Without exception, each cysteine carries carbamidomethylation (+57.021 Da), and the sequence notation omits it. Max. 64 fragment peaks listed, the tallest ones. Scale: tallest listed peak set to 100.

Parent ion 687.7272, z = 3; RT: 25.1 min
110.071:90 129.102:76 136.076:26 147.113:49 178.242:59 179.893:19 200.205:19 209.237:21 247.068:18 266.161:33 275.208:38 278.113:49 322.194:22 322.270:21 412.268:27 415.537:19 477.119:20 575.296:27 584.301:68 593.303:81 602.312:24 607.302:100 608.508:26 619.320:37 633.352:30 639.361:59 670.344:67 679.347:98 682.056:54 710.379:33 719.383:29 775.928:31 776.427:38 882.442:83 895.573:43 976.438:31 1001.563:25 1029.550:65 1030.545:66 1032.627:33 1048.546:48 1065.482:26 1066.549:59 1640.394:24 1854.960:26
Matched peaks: {"y(1)": 147.113, "y(2)": 275.208, "y(3)": 412.268, "y(8)": 895.573, "y(9)": 1032.627, "b(9)": 1029.550, "b(11)++": 619.320, "b(13)++": 719.383, "b(14)++": 775.928, "y(1)-H2O": 129.102, "b(10)-NH3++": 575.296, "b(13)-H2O++": 710.379, "prec-NH3+++": 682.056, "imm(H)": 110.071, "imm(Y)": 136.076, "b(14)++ isotope": 776.427, "b(9) isotope": 1030.545}
ID: QVYRPGQTVHASLLVHKK - high, 90%
Monoisotopic mass: 2060.1643 Da
Error: -2.2 ppm
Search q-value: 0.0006
Order not fixed by the main ion series: Q1-V9, S12-L13

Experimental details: The sample was sourced from Prevotella intermedia ATCC 25611 = DSM 20706. Conditions of this sample: strain: ATCC 25611; medium: brain-heart infusion and tryptic soy broth with hemin, vitamin K and cysteine; time: 24 h growth. Proteins were subjected to digestion with trypsin. For these measurements the instrument was Orbitrap Fusion Lumos.